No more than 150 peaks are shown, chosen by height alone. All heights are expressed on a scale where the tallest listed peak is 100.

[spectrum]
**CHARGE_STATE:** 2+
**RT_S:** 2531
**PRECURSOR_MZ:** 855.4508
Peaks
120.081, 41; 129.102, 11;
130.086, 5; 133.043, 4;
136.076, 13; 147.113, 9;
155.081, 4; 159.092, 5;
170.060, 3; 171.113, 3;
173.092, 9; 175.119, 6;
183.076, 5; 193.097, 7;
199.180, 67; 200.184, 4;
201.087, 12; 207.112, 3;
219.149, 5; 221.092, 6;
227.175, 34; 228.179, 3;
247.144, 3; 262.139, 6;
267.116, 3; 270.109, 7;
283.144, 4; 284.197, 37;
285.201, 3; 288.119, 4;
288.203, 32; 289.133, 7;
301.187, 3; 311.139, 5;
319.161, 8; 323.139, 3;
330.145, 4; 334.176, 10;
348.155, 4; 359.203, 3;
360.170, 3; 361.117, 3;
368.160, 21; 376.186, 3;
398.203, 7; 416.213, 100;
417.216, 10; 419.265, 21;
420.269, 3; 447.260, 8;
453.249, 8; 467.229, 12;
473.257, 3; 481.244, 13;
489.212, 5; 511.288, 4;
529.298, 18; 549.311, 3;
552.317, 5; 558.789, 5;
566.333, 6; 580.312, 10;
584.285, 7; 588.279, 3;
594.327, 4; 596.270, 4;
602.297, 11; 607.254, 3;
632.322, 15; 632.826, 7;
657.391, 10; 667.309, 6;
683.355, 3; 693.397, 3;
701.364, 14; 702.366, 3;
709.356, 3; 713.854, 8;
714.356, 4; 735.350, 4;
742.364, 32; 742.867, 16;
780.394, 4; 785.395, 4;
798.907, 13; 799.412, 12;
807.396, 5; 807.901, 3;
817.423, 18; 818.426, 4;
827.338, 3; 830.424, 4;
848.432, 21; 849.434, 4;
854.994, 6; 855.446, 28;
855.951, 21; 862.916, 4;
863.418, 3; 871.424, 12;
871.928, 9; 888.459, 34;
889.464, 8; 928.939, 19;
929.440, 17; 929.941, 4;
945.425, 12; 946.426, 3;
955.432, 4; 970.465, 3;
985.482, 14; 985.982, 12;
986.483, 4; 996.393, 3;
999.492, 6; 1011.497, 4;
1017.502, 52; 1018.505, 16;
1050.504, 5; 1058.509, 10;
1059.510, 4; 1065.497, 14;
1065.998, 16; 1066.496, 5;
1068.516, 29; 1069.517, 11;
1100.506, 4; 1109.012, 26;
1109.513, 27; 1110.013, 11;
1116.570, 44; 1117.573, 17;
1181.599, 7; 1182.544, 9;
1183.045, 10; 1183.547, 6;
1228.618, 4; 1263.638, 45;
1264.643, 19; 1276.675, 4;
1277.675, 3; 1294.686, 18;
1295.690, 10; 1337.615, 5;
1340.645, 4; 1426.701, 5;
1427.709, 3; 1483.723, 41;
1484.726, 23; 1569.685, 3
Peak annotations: y1+ +K = 147.11, y2+ +D = 262.14, y3+ +G = 319.16, y4+ +P = 416.21, y5+ +L = 529.30, y6+ +K = 657.39, y7+ +C(+57.02) = 817.42, y8+ +A = 888.46, y9+ +E = 1017.50, y10+ +V = 1116.57, y10++ = 558.79, y11+ +F = 1263.64, y11++ = 632.32, y12+ +Y = 1426.70, y12++ = 713.85, y13+ +G = 1483.72, y13++ = 742.36, y14++ +I = 798.91, b2+ +II = 227.18, b3+ +G = 284.20, b4+ +Y = 447.26, b5+ +F = 594.33, b6+ +V = 693.40, b10+ = 1181.60, b11+ +L = 1294.69, y1-H2O+ = 129.10, y1-NH3+ = 130.09, y4-H2O+ = 398.20, y5-H2O+ = 511.29, y9-H2O+ = 999.49, b11-H2O+ = 1276.68, a2+ = 199.18, a4+ = 419.27, a5+ = 566.33, prec++ = 855.45, int. PG = 155.08, int. IG = 171.11, int. EA-CO = 173.09, int. EA-H2O = 183.08, int. GY-CO = 193.10, int. EA = 201.09, int. FV-CO = 219.15, int. GY = 221.09, int. FV = 247.14, int. PGD = 270.11, int. YF-CO = 283.14, int. C(+57.02)K = 289.13, int. YF = 311.14, int. IGY = 334.18, int. AC(+57.02)K = 360.17, int. EAC(+57.02) = 361.12, int. GYF = 368.16, int. FVE = 376.19, int. GYFV = 467.23, int. AC(+57.02)KL = 473.26, int. IGYF = 481.24, int. EAC(+57.02)K = 489.21, immonium F = 120.08, immonium C(cam) = 133.04, immonium Y = 136.08, a2+ 13C = 200.18, b2+ 13C = 228.18, b3+ 13C = 285.20, y4+ 13C = 417.22, a4+ 13C = 420.27, y11++ 13C = 632.83, y12++ 13C = 714.36, y13++ 13C = 742.87, y14++ 13C = 799.41, y7+ 13C = 818.43, prec++ 13C = 855.95, y8+ 13C = 889.46, y9+ 13C = 1018.51, y10+ 13C = 1117.57, y11+ 13C = 1264.64, b11-H2O+ 13C = 1277.68, b11+ 13C = 1295.69, y12+ 13C = 1427.71, y13+ 13C = 1484.73
Match: IIGYFVEAC(+57.02)KLPGDK (near certain)
Modifications: carbamidomethylation on C9 | Chemical formula: C79H124N18O22S | Precursor error: +0.7 ppm | Intensity explained: 68% | Organism: Homo sapiens | Precursor neutral mass: 1708.887 Da | Order not shown by the fragments: none

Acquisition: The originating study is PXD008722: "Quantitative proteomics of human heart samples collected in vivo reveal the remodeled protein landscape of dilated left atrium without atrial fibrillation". The analysed material came from Homo sapiens. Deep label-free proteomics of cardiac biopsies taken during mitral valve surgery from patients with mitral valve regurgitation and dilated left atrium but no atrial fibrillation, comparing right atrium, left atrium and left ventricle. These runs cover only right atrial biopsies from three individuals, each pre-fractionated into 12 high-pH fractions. Sample conditions: material: right atrium biopsy; clinical group: mitral valve regurgitation; fraction: 6. Enzyme: trypsin. Spectra were acquired by HCD fragmentation; the instrument was Q Exactive.